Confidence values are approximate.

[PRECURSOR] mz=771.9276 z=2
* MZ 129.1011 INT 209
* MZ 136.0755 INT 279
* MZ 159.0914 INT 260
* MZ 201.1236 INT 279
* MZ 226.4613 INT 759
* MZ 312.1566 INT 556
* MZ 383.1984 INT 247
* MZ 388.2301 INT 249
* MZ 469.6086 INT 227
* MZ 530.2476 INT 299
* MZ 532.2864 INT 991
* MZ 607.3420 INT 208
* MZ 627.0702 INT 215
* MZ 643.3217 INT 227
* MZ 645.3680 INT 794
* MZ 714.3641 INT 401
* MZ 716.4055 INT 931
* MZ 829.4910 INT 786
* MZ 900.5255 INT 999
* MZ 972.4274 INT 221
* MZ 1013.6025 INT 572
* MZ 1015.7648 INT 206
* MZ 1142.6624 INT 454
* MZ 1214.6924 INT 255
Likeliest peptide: DLTAELALALGSAAAR (99%)
Molecular formula: C66H115N19O23 | Calculated monoisotopic mass: 1541.8413 Da | Mass error: -0.4 ppm | Matched intensity: 75% | Cleavages seen: 9 of 15 | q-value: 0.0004 | Measured neutral mass: 1541.841 Da
Annotated peaks:
* MZ 129.1011 INT 209 <?>
* MZ 136.0755 INT 279 <?>
* MZ 159.0914 INT 260 <?>
* MZ 201.1236 INT 279 <a2>
* MZ 226.4613 INT 759 <?>
* MZ 312.1566 INT 556 <b3-18>
* MZ 383.1984 INT 247 <b4-18>
* MZ 388.2301 INT 249 <y4>
* MZ 469.6086 INT 227 <?>
* MZ 530.2476 INT 299 <b5>
* MZ 532.2864 INT 991 <y6>
* MZ 607.3420 INT 208 <y13(2+)>
* MZ 627.0702 INT 215 <?>
* MZ 643.3217 INT 227 <b6>
* MZ 645.3680 INT 794 <y7>
* MZ 714.3641 INT 401 <b7>
* MZ 716.4055 INT 931 <y8>
* MZ 829.4910 INT 786 <y9>
* MZ 900.5255 INT 999 <y10>
* MZ 972.4274 INT 221 <?>
* MZ 1013.6025 INT 572 <y11>
* MZ 1015.7648 INT 206 <?>
* MZ 1142.6624 INT 454 <y12>
* MZ 1214.6924 INT 255 <?>

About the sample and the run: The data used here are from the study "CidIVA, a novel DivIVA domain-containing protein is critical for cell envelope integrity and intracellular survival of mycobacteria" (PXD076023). Sample conditions: organism: Mycobacterium smegmatis; material: cell lysate immunoprecipitate; treatment: anti-FLAG pull-down; time: 12 h growth. Proteolysis was carried out with trypsin. Spectra were acquired by HCD fragmentation; the instrument was orbitrap.